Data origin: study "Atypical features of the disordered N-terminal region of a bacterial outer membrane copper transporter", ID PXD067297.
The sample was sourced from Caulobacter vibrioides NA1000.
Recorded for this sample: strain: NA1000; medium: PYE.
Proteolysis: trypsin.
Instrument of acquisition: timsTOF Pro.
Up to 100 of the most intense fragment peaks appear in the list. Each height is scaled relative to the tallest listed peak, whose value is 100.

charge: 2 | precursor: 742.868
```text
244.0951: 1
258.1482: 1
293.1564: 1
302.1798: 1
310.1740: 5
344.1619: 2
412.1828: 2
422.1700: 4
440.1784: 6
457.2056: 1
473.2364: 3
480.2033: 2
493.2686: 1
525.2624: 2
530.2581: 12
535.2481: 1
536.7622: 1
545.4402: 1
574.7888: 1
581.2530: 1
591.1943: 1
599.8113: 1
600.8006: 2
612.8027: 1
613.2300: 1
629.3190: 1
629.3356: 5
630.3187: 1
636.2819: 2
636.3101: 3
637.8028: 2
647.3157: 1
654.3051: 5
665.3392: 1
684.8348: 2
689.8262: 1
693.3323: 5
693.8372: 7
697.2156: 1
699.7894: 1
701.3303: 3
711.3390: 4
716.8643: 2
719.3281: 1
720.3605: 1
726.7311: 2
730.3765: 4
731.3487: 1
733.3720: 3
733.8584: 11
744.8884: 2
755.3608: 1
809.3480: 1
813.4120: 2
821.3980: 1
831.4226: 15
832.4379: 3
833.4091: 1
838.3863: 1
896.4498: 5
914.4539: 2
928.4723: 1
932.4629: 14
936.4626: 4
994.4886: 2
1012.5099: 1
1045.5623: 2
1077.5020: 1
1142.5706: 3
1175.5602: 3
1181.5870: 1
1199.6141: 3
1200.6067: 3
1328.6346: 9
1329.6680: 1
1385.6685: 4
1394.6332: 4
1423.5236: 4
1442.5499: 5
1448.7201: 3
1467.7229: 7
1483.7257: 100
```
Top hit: VGEGN[Ammonia-loss]LTTTVGYYK (fair, 75%)
Observed mass: 1483.721 Da
Explained peaks: [(310.1740, "y2"), (473.2364, "y3"), (530.2581, "y4"), (629.3356, "y5"), (730.3765, "y6"), (831.4226, "y7"), (932.4629, "y8"), (1045.5623, "y9"), (1142.5706, "y10"), (1199.6141, "y11"), (1328.6346, "y12"), (1385.6685, "y13"), (693.3323, "y13^2"), (440.1784, "b5"), (654.3051, "b7"), (755.3608, "b8"), (1012.5099, "b11"), (1175.5602, "b12"), (813.4120, "y7-H2O"), (914.4539, "y8-H2O"), (1181.5870, "y11-H2O"), (422.1700, "b5-H2O"), (535.2481, "b6-H2O"), (636.3101, "b7-H2O"), (838.3863, "b9-H2O"), (994.4886, "b11-H2O"), (258.1482, "a3"), (412.1828, "a5"), (733.8584, "precursor-H2O^2"), (244.0951, "internal GEG"), (693.8372, "y13^2 isotope")]